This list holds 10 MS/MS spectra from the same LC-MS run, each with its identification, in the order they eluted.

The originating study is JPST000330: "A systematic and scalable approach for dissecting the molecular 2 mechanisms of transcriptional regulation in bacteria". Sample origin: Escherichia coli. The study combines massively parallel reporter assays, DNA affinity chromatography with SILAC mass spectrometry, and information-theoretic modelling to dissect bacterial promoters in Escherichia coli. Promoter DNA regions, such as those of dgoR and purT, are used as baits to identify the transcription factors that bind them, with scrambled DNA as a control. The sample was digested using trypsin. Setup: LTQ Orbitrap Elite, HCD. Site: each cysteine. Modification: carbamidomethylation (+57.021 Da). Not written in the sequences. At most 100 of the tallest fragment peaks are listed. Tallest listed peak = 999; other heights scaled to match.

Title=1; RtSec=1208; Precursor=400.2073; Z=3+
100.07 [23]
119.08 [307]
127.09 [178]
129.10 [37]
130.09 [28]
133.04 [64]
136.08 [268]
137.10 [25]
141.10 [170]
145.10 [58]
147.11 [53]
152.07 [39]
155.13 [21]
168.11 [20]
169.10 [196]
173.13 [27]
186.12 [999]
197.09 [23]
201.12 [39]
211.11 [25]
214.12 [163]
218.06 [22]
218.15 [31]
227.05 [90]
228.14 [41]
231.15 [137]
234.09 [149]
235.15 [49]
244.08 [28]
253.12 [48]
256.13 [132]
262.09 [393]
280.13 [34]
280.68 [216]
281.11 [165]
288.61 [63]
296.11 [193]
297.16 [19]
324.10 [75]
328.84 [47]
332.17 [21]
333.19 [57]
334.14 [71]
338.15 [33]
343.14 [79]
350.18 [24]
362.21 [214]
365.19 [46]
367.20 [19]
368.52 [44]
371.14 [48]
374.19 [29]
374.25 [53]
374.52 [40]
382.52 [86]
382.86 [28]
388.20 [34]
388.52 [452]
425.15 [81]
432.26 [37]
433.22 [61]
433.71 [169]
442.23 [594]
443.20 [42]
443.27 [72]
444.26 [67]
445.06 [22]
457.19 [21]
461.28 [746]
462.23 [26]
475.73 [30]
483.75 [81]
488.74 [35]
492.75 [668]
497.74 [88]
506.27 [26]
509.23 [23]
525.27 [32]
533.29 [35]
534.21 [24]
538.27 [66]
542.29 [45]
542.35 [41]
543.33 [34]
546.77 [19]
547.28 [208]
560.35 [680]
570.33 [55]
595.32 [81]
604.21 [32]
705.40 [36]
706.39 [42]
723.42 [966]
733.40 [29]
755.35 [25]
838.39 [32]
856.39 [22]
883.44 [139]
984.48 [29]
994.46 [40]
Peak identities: y1 +K at 147.11, y2 +A at 218.15, y3 +R at 374.25, y4 +S at 461.28, y4++ at 231.15, y5 +V at 560.35, y5++ at 280.68, y6 +Y at 723.42, y6++ at 362.21, y7 +C at 883.44, y7++ at 442.23, y8++ +T at 492.75, y8+++ at 328.84, y9++ +V at 542.29, b2 +NV at 214.12, y1-H2O at 129.10, y1-NH3 at 130.09, y2-NH3 at 201.12, y4-H2O at 443.27, y4-NH3 at 444.26, y5-NH3 at 543.33, y6-H2O at 705.40, y6-NH3 at 706.39, y7-H2O++ at 433.22, y7-NH3++ at 433.71, y8-H2O++ at 483.75, b2-NH3 at 197.09, b3-H2O at 297.16, b4-H2O at 457.19, a2 at 186.12, int TC-CO at 234.09, int TC-H2O at 244.08, int TC at 262.09, int CY-CO at 296.11, int CY at 324.10, int TCY at 425.15, int YVSR at 506.27, C(cam) immonium at 133.04, Y immonium at 136.08
Suggested sequence: NVTCYVSRAK via the M+1 peak (firm)

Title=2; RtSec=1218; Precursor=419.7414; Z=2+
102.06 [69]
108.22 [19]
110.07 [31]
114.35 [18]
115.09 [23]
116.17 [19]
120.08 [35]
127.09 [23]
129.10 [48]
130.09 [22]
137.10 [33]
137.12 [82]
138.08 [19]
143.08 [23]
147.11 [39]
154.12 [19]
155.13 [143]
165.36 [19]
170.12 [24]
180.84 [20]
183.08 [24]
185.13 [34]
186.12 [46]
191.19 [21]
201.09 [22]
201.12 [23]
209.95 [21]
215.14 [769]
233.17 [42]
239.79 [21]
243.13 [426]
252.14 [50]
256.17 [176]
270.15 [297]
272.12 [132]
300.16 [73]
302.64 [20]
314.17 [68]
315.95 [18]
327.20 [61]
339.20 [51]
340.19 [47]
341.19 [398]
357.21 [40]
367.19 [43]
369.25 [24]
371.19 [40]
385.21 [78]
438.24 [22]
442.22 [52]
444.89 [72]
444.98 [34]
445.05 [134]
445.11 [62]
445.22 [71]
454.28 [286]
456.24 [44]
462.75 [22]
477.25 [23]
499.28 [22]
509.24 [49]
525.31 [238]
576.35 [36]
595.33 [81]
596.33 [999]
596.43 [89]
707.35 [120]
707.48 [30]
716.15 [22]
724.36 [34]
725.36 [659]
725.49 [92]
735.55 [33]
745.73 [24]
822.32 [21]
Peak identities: y1 +K[Label:13C(6)15N(2)] at 155.13, y2 +D at 270.15, y3 +A at 341.19, y4 +L at 454.28, y5 +A at 525.31, b2 +IE at 243.13, b3 +A at 314.17, b4 +A at 385.21, y1-H2O at 137.12, y2-H2O at 252.14, b4-H2O at 367.19, a2 at 215.14, a4 at 357.21, int AA-CO at 115.09, int AA at 143.08, int EA-H2O at 183.08, int AL at 185.13, int EA at 201.09, int AAL at 256.17, int EAA at 272.12, int LAD at 300.16, int AALA at 327.20, int ALAD at 371.19, E immonium at 102.06
Suggested sequence: IEAALADK[Label:13C(6)15N(2)] (firm)
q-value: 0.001

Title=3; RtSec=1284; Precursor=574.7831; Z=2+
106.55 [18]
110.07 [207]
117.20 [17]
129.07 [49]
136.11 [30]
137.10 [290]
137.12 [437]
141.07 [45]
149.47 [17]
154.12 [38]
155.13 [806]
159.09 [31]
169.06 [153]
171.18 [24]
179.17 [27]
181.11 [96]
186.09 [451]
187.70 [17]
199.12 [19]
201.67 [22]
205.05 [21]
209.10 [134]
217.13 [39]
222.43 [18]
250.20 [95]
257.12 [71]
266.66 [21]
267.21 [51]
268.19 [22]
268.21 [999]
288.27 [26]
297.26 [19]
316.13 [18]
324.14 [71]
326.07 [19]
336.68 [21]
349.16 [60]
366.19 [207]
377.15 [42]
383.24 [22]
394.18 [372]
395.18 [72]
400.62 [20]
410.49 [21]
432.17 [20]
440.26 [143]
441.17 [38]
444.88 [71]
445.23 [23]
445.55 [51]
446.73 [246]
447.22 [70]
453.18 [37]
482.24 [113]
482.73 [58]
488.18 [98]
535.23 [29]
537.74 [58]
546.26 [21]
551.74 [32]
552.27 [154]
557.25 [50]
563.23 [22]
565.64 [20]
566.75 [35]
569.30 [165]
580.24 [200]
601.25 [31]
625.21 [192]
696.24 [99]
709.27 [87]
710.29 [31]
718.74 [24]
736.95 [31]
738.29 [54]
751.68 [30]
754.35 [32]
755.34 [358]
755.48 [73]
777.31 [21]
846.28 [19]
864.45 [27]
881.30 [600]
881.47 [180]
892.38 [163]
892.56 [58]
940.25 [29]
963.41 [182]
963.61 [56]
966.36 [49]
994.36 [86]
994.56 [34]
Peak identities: y1 +K[Label:13C(6)15N(2)] at 155.13, y2 +I at 268.21, y3 +D at 383.24, y4 +G at 440.26, y5 +E at 569.30, y7++ +HW at 446.73, y8++ +A at 482.24, y9++ +Q at 546.26, b2 +GQ at 186.09, b3 +A at 257.12, b4 +H at 394.18, y1-H2O at 137.12, y2-H2O at 250.20, y5-NH3 at 552.27, b2-NH3 at 169.06, b4-NH3 at 377.15, b5-NH3 at 563.23, a4 at 366.19, int AH-CO at 181.11, int AH at 209.10, int WE at 316.13, int HW at 324.14, int AHW at 395.18, int WEGD at 488.18, H immonium at 110.07, W immonium at 159.09
Suggested sequence: GQAHWEGDIK[Label:13C(6)15N(2)] (firm)
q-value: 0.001

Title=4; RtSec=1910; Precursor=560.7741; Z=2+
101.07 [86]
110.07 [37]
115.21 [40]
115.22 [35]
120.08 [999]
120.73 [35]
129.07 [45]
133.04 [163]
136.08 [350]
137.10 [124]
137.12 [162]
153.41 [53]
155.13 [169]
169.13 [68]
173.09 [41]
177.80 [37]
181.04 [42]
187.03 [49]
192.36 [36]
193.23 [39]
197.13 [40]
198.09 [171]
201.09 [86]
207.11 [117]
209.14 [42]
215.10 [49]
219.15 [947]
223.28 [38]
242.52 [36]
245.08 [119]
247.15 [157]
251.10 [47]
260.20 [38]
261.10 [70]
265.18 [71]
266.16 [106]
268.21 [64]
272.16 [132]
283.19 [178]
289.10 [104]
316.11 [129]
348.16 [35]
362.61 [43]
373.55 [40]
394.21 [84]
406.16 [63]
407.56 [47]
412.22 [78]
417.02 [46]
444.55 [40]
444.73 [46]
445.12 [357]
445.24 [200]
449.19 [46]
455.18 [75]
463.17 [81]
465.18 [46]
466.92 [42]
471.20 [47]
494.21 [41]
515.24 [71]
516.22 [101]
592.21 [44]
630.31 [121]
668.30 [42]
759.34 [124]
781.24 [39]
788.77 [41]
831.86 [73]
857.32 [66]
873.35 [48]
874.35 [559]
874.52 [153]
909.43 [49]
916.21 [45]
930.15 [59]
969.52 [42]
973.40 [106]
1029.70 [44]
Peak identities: y1 +K[Label:13C(6)15N(2)] at 155.13, y2 +Q at 283.19, b2 +FV at 247.15, y1-H2O at 137.12, y2-H2O at 265.18, y2-NH3 at 266.16, y3-H2O at 394.21, a2 at 219.15, int DEA at 316.11, int EAF at 348.16, Q immonium at 101.07, F immonium at 120.08
Suggested sequence: FVDEAFEQK[Label:13C(6)15N(2)] (good)
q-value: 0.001

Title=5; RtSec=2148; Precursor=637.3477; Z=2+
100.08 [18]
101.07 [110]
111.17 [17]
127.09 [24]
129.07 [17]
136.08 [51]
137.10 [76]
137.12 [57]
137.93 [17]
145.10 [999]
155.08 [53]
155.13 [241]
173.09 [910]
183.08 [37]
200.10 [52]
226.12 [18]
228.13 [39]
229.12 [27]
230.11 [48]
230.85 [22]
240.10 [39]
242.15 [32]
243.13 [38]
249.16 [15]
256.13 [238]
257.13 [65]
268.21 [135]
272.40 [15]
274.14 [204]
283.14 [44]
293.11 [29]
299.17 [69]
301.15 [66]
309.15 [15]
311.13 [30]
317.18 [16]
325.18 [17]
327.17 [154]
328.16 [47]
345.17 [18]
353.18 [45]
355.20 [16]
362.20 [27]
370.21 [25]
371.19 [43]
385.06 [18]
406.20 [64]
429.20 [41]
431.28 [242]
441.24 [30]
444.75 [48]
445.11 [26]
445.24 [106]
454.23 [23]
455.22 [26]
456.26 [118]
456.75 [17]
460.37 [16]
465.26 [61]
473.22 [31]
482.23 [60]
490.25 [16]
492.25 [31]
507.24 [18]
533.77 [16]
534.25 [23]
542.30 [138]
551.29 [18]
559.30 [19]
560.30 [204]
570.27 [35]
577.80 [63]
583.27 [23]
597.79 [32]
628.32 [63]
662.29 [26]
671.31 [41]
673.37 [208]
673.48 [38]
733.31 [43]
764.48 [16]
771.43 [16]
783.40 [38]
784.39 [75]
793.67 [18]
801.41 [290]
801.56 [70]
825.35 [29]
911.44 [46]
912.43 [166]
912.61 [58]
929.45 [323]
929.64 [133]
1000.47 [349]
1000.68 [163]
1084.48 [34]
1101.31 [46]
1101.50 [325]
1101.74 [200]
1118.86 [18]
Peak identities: y1 +K[Label:13C(6)15N(2)] at 155.13, y2 +L at 268.21, y3 +Y at 431.28, y7++ at 465.26, b2 +TA at 173.09, b3 +T at 274.14, b4 +A at 345.17, b5 +Q at 473.22, y1-H2O at 137.12, y4-H2O at 542.30, y7-H2O++ at 456.26, y7-NH3++ at 456.75, b2-H2O at 155.08, b3-H2O at 256.13, b4-H2O at 327.17, b5-H2O at 455.22, a2 at 145.10, a4 at 317.18, a5 at 445.24, int AQ at 200.10, int QL at 242.15, int LE at 243.13, int QQ at 257.13, int TAQ-H2O at 283.14, int EY at 293.11, int TAQ at 301.15, int AQQ at 328.16, int QLE-H2O at 353.18, int QQL at 370.21, int QLE at 371.19, int LEY at 406.20, int AQQL at 441.24, int QLEY at 534.25, Q immonium at 101.07, Y immonium at 136.08
Suggested sequence: TATAQQLEYLK[Label:13C(6)15N(2)] (firm)
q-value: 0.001

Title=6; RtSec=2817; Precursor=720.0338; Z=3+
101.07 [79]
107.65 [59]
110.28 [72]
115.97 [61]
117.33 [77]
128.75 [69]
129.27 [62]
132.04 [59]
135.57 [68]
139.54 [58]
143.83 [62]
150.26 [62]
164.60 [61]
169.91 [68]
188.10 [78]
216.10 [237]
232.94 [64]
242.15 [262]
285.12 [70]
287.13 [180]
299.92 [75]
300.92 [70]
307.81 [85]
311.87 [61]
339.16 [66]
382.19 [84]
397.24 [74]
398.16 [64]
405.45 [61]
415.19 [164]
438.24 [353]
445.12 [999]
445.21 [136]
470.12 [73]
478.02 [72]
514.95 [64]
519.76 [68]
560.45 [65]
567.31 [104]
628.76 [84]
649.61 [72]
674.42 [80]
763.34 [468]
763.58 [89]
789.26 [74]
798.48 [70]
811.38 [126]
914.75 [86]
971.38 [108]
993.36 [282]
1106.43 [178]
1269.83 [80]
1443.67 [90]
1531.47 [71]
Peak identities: y4 at 438.24, y7++ +PNN at 382.19, b2 +TN at 216.10, b3 +A at 287.13, b4 +Q at 415.19, b4-NH3 at 398.16, a2 at 188.10, Q immonium at 101.07
Suggested sequence: TNAQPISVIQIDDPNNPGEK[Label:13C(6)15N(2)] (good)
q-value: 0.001

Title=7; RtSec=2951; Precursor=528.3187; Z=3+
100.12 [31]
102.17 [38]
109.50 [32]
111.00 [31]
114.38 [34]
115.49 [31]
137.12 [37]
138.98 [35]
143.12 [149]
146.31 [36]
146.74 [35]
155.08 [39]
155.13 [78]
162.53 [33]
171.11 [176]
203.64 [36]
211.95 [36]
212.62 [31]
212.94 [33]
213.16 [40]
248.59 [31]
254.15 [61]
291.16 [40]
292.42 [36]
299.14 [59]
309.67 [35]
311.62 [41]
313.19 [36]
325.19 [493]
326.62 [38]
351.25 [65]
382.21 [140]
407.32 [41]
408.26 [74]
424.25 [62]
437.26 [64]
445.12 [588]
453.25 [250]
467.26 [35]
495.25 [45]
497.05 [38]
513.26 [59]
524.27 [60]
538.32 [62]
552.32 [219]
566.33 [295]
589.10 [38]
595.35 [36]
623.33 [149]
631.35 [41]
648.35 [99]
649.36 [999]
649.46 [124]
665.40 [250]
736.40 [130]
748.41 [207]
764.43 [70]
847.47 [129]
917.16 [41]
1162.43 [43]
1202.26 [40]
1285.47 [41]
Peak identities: y1 +K[Label:13C(6)15N(2)] at 155.13, y3 +PV at 351.25, y4 +G at 408.26, y7 +PGS at 649.36, b2 +VA at 171.11, b4 +PG at 325.19, b5 +V at 424.25, b6 +Q at 552.32, b7 +A at 623.33, y1-H2O at 137.12, y7-H2O at 631.35, a2 at 143.12, a7 at 595.35, int PGV at 254.15, int PGSG at 299.14, int QAL at 313.19, int PGVQ at 382.21, int PGVQA at 453.25, int PGSGPV at 495.25, int PGVQAL at 566.33
Suggested sequence: VAPGVQALVVPGSGPVK[Label:13C(6)15N(2)] (firm)
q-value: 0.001

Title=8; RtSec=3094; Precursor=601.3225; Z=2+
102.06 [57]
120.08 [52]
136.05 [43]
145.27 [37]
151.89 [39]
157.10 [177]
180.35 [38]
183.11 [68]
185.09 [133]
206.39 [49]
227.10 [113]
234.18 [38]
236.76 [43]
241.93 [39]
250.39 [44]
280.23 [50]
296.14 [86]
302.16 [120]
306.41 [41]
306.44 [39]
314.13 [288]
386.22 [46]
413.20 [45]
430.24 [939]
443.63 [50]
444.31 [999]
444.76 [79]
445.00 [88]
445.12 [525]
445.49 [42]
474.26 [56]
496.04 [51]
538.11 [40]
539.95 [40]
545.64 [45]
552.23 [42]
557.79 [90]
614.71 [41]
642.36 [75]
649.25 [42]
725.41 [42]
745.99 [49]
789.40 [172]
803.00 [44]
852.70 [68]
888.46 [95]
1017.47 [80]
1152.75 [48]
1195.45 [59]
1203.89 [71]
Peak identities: y2 +M[Oxidation]K[Label:13C(6)15N(2)] at 302.16, y5 +NLI at 642.36, y7++ +VF at 444.76, y9++ +PE at 557.79, b2 +SP at 185.09, b3 +E at 314.13, b4 +V at 413.20, a2 at 157.10, E immonium at 102.06, F immonium at 120.08
Suggested sequence: SPEVFNLIM[Oxidation]K[Label:13C(6)15N(2)] (firm)
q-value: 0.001

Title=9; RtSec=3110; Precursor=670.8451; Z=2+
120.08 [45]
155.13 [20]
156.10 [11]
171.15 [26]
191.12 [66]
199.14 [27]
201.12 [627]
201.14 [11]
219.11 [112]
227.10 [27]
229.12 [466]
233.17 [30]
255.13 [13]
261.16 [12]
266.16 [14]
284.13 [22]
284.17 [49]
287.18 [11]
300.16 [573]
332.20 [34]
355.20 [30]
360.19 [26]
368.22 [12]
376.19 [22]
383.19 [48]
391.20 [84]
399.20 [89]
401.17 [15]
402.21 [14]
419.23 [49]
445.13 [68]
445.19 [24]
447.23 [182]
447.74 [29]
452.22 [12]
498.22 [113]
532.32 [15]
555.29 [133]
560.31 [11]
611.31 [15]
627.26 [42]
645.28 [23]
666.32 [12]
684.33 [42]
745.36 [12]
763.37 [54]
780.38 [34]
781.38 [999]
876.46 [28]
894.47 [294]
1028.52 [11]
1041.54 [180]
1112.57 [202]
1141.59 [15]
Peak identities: y1 +K[Label:13C(6)15N(2)] at 155.13, y2 +E at 284.17, y3 +D at 399.20, y5 +GV at 555.29, y6 +E at 684.33, y7 +P at 781.38, y7++ at 391.20, y8 +L at 894.47, y8++ at 447.74, y9 +F at 1041.54, y10 +A at 1112.57, b2 +DI at 229.12, b3 +A at 300.16, b4 +F at 447.23, b5 +L at 560.31, y2-H2O at 266.16, y6-H2O at 666.32, y7-H2O at 763.37, y8-H2O at 876.46, a2 at 201.12, a4 at 419.23, a5 at 532.32, int AF-CO at 191.12, int AF at 219.11, int PE at 227.10, int FL-CO at 233.17, int FL at 261.16, int PEG at 284.13, int IAF at 332.20, int PEGV at 383.19, int EGVD at 401.17, int PEGVD at 498.22, int PEGVDE at 627.26, F immonium at 120.08
Suggested sequence: DIAFLPEGVDEK[Label:13C(6)15N(2)] (firm)
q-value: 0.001

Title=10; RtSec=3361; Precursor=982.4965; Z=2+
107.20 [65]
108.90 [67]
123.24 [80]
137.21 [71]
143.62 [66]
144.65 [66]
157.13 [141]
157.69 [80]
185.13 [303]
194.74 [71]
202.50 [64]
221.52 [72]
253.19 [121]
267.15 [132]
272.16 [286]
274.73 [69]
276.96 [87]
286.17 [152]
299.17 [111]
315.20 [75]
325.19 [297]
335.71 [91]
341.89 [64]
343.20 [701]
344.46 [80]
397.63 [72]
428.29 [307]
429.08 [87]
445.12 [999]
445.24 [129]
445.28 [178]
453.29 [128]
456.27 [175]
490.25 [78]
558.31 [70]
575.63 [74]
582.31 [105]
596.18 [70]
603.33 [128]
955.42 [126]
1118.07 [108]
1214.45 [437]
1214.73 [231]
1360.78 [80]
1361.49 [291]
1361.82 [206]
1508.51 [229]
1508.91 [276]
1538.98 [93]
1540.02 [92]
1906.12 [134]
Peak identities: y4 at 453.29, y5 +E at 582.31, b2 +AI at 185.13, b3 +T at 286.17, b4 +G at 343.20, b5 +I at 456.27, b6 +F at 603.33, b4-H2O at 325.19, a2 at 157.13, a4 at 315.20, a5 at 428.29, int ITG at 272.16, int NIA at 299.17
Suggested sequence: AITGIFFGSDTGNTENIAK[Label:13C(6)15N(2)] (good)
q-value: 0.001